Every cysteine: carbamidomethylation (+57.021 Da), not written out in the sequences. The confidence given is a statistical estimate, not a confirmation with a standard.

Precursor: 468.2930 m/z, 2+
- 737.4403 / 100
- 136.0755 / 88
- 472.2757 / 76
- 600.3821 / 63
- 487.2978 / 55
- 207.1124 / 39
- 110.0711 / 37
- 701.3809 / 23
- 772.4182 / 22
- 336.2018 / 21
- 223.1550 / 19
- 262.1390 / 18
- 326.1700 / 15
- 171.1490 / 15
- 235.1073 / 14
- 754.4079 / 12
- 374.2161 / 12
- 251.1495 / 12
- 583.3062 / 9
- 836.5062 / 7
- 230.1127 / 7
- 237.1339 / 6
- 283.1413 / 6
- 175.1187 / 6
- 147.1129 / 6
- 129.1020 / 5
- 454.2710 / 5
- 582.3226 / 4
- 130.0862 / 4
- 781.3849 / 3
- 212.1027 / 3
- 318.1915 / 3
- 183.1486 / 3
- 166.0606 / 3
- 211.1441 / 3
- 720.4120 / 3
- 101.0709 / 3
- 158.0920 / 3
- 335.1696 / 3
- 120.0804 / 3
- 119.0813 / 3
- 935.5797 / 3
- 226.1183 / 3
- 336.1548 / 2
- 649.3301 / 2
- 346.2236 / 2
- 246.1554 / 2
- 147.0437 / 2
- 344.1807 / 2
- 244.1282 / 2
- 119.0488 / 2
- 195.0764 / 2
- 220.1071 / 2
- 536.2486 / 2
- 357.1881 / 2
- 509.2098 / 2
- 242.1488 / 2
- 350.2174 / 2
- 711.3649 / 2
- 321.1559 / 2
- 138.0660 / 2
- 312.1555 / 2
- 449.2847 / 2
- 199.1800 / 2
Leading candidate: VVHIIQAR
Conf.: almost certain
Could also be: none in contention
PTMs: none
Monoisotopic mass: 934.5712 Da
Mass error: +0.2 ppm
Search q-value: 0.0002
Fragment assignments:
101.07	imm Q
110.07	imm H
158.09	y(1)-NH3+
171.15	a(2)+
175.12	y(1)+
223.16	internal-HI-CO
237.13	internal-VH
242.15	internal-IQ
246.16	y(2)+
251.15	internal-HI
318.19	b(3)-H2O+
336.20	b(3)+
350.22	internal-VHI
357.19	y(3)-NH3+
374.22	y(3)+
449.28	b(4)+
487.30	y(4)+
600.38	y(5)+
720.41	y(6)-NH3+
737.44	y(6)+
836.51	y(7)+
935.58	precursor+

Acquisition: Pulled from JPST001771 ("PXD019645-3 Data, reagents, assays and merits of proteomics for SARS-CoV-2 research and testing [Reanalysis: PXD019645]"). The study provides deep proteomes of cell line models used in SARS-CoV-2 research (Calu-3, Caco-2, ACE2-transfected A549, Vero E6) and follows proteome changes upon SARS-CoV-2 infection of Vero E6 cells. It also builds spectral libraries for DIA and PRM assays of viral proteins. The protease here was trypsin. Instrument of acquisition: Orbitrap Fusion Lumos.